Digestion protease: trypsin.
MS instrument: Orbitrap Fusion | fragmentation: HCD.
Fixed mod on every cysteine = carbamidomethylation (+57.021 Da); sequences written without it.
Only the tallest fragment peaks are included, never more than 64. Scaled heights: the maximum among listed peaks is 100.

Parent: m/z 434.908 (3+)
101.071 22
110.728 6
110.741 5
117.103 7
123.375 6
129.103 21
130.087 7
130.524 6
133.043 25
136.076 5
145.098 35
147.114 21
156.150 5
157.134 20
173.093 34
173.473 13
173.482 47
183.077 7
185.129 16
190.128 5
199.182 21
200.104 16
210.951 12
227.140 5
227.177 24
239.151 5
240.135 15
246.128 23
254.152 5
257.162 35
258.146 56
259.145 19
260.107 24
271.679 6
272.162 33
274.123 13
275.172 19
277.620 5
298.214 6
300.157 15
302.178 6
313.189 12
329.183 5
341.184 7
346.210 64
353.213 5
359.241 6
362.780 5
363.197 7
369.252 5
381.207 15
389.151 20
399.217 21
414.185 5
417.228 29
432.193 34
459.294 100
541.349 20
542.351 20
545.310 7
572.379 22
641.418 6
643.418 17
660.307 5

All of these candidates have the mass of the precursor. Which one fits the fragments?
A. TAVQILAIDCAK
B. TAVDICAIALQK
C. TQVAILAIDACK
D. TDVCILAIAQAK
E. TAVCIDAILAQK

Select E (TAVCIDAILAQK).

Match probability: 99%
Assignments: 459.294 (y4) | 346.210 (y3) | 258.146 (y2-NH3) | 257.162 (y2-H2O) | 145.098 (a2) | 173.093 (b2) | 432.193 (b4) | 272.162 (b3) | 133.043 (C(cam) immonium) | 227.177 (IL internal) | 260.107 (VC internal) | 246.128 (CI-CO internal) | 572.379 (y5) | 101.071 (Q immonium) | 199.182 (IL-CO internal) | 129.103 (y1-H2O) | 147.114 (y1) | 389.151 (CID internal) | 157.134 (AI-CO internal) | 275.172 (y2) | 643.418 (y6) | 185.129 (AI internal) | 200.104 (AQ internal) | 300.157 (IDA internal) | 274.123 (CI internal) | 313.189 (LAQ internal) | 130.087 (y1-NH3) | 298.214 (AIL internal) | 254.152 (b3-H2O) | 660.307 (b6) | 369.252 (AILA internal) | 329.183 (y3-NH3) | 414.185 (b4-H2O)